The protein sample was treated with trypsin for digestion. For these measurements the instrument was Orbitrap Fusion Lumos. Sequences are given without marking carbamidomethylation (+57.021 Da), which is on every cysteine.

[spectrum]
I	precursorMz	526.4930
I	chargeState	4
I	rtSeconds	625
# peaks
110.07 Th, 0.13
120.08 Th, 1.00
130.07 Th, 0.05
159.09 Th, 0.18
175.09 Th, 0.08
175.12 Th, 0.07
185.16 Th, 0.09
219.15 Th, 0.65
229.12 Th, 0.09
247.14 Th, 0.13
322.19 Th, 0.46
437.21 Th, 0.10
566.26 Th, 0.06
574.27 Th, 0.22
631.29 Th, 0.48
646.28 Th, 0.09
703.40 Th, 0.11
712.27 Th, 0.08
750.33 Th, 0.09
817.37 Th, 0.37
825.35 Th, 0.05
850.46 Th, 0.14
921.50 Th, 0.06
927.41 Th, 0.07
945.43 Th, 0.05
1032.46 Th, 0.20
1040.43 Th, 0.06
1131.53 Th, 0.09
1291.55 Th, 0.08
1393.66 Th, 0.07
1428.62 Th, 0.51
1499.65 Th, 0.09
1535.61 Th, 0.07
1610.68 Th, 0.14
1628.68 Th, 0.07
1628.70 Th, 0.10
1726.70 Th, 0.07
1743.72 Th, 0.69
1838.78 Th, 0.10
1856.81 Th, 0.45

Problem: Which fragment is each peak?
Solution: {"immonium H": 110.07, "immonium F": 120.08, "immonium W": 159.09, "y1": 175.12, "a2": 219.15, "int. ID": 229.12, "b2": 247.14, "y2": 322.19, "y3": 437.21, "y9++": 566.26, "y4": 574.27, "y5": 631.29, "y10++": 646.28, "y12++": 750.33, "y6": 817.37, "y7": 945.43, "y8": 1032.46, "y9": 1131.53, "y10": 1291.55, "y11": 1428.62, "y12": 1499.65, "y13-H2O": 1610.68, "y13": 1628.70, "y14-NH3": 1726.70, "y14": 1743.72, "y15": 1856.81}

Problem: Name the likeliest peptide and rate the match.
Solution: FVIDEAHCVSQWGHDFR
Certainty: confident
Also possible: none in contention

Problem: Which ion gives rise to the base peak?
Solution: The ion observed at m/z 120.08 is immonium F. It represents the immonium ion of phenylalanine.

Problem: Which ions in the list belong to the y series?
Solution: y1, y2, y3, y4, y5, y6, y7, y8, y9, y10, y11, y12, y13, y14 and y15.

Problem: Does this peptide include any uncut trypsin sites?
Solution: There are none.